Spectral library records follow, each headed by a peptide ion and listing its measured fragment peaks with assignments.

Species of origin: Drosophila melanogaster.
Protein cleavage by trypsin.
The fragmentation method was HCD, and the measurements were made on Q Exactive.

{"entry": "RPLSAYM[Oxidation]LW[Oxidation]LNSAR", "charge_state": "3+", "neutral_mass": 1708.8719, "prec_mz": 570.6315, "peakList": [[101.071, 7], [102.055, 6], [110.072, 35], [115.051, 5], [115.087, 4], [120.081, 49], [129.066, 5], [129.102, 16], [130.065, 13], [130.086, 11], [136.076, 72, "immonium Y"], [143.081, 6], [143.118, 4], [147.112, 12], [155.082, 6], [157.060, 7], [157.076, 7], [157.108, 5, "y1-H2O"], [158.060, 7], [158.092, 11, "y1-NH3"], [159.091, 32, "immonium W"], [159.113, 9], [171.113, 7], [173.092, 6], [173.129, 5, "internal LS-CO"], [175.087, 22], [175.119, 35, "y1"], [183.149, 6], [185.071, 6], [201.124, 6, "internal LS"], [202.082, 11, "internal NS"], [216.099, 6], [221.127, 10], [230.080, 6], [233.131, 7], [239.113, 5], [240.098, 4], [244.165, 5], [246.155, 4, "y2"], [254.159, 6, "b2"], [258.145, 6], [270.108, 5], [270.161, 14], [276.156, 4], [286.140, 5], [288.202, 5], [297.155, 5], [298.153, 9], [316.164, 13, "y3-NH3"], [330.693, 6], [333.187, 13, "y3"], [343.158, 7], [344.693, 10, "b6²⁺"], [372.692, 45, "y6-H2O²⁺"], [382.189, 5], [418.209, 13, "b7²⁺"], [428.755, 12], [430.206, 13, "y4-NH3"], [444.245, 36], [447.231, 58, "y4"], [454.277, 7, "b4"], [458.201, 5], [480.636, 7], [497.319, 8, "a5"], [514.262, 6], [525.315, 62, "b5"], [543.291, 10, "y5-NH3"], [546.287, 6], [549.294, 5, "p-CH4SO³⁺"], [557.327, 5], [558.302, 6], [560.314, 81, "y5"], [641.398, 5], [660.384, 30, "a6"], [669.820, 6], [686.371, 18], [688.377, 100, "b6"], [726.367, 7], [727.353, 7], [738.452, 21], [743.420, 17], [744.379, 55, "y6-H2O"], [746.390, 17], [762.389, 44, "y6"], [764.378, 7], [771.417, 20, "b7-CH4SO"], [772.407, 7], [799.450, 6], [835.411, 46, "b7"], [851.386, 4], [856.491, 35], [857.481, 14], [858.469, 6], [859.461, 4], [875.470, 29, "y7"], [884.482, 6], [885.475, 4], [920.496, 18, "a8"], [921.511, 11], [948.498, 10, "b8"]]}
Confidence: very likely, 90%